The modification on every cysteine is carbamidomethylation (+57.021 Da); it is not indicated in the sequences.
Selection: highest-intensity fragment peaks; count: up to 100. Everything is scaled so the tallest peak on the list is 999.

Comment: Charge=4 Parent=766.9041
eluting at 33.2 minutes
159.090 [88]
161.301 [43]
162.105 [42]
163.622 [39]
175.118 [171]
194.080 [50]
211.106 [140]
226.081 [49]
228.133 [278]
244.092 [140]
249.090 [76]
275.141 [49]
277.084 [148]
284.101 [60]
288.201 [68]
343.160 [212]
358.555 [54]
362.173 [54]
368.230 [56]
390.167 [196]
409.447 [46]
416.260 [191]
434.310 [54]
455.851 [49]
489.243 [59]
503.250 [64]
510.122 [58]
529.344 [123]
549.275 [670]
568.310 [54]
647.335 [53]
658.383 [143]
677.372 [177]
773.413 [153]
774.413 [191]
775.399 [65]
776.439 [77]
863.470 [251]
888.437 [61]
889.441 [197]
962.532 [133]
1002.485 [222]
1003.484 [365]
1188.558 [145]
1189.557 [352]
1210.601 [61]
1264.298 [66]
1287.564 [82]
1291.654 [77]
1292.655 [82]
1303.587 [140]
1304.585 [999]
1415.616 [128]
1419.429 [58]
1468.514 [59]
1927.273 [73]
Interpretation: M(ox)EIILKQDVQNLGFKDDVVSVKPGYGR
Conf.: 90%
Modified residues: oxidation on M1
Molecular formula: C136H222N36O42S
Theoretical neutral mass: 3063.6063 Da
Intensity explained: 32%
Backbone bonds with an ion: 10 of 26
Source protein: Large ribosomal subunit protein bL9 (rplI, A5FE75)
Residues: 1-27
Taxon: Flavobacterium johnsoniae
Observed mass: 3063.587 Da
Residues whose order the peaks leave open: M1-E2, L5-K15, D16-V18, P23-G26
Peak identities: 175.118: y1, 249.090: a2, 275.141: y5^2, 277.084: b2, 343.160: int. QDV, 362.173: a3, 390.167: b3, 503.250: b4, 549.275: y5, 677.372: y6, 775.399: y14-NH3^2, 776.439: y7, 863.470: y8, 962.532: y9, 1291.654: y12, 1292.655: y12 iso1

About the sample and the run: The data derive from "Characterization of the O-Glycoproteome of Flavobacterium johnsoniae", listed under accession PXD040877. Source organism: Flavobacterium johnsoniae UW101. Digested with trypsin. MS/MS acquired on Orbitrap Fusion Lumos.